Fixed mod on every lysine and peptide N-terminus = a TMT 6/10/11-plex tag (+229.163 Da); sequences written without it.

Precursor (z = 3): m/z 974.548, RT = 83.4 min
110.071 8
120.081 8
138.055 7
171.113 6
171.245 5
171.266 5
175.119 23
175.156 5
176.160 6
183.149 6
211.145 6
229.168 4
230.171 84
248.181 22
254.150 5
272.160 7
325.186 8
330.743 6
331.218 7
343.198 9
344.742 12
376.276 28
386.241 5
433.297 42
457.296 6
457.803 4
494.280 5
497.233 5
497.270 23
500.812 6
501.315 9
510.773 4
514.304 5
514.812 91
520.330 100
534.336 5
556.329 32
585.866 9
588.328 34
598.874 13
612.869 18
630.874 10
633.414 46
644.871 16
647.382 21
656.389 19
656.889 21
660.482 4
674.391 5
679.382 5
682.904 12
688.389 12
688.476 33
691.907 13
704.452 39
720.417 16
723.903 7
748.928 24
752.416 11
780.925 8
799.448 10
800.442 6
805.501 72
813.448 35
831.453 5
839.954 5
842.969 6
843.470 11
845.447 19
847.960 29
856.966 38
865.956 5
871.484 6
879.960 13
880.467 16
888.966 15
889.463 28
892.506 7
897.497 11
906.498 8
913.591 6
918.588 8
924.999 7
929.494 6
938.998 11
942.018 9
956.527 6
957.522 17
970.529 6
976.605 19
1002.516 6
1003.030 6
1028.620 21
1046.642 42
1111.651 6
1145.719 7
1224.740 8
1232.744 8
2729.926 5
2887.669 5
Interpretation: TKPQDM[Oxidation]ISAGGESVAGITAISGK
Match probability: 99%
PTMs: oxidation on M6
Calculated monoisotopic mass: 2920.6148 Da
Bonds covered: 20 of 22
From protein: Calpastatin (CAST, P20810)
Protein's organism: Homo sapiens
Neutral mass: 2920.622 Da
Order not fixed by the main ion series: P3-Q4, A15-G16
Annotated peaks: 376.28 [y1], 433.30 [y2], 520.33 [y3], 633.41 [y4], 704.45 [y5], 805.50 [y6], 918.59 [y7], 1046.64 [y9], 1145.72 [y10], 1232.74 [y11], 331.22 [b1], 688.48 [b2], 344.74 [b2^2+], 913.59 [b4], 457.30 [b4^2+], 1028.62 [b5], 514.81 [b5^2+], 588.33 [b6^2+], 644.87 [b7^2+], 688.39 [b8^2+], 723.90 [b9^2+], 752.42 [b10^2+], 780.93 [b11^2+], 845.45 [b12^2+], 888.97 [b13^2+], 939.00 [y18-NH3^2+], 1111.65 [b6-CH4SO], 1224.74 [b7-CH4SO], 679.38 [b8-H2O^2+], 879.96 [b13-H2O^2+], 929.49 [b14-H2O^2+], 660.48 [a2], 171.11 [int(VA)], 254.15 [int(ISA-H2O)], 272.16 [int(ISA)], 343.20 [int(AGIT)], 230.17 [intact tag], 880.47 [b13-H2O^2+ isotope], 889.46 [b13^2+ isotope]

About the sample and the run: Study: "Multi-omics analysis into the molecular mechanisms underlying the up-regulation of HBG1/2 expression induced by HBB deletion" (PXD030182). The biological source of the sample is Homo sapiens. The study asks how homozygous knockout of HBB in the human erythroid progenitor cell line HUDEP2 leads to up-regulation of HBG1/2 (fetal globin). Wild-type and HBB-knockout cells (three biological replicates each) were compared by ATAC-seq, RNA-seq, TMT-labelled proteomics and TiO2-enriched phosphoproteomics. The proteins underwent trypsin digestion. Which instrument and fragmentation? LTQ Orbitrap and HCD.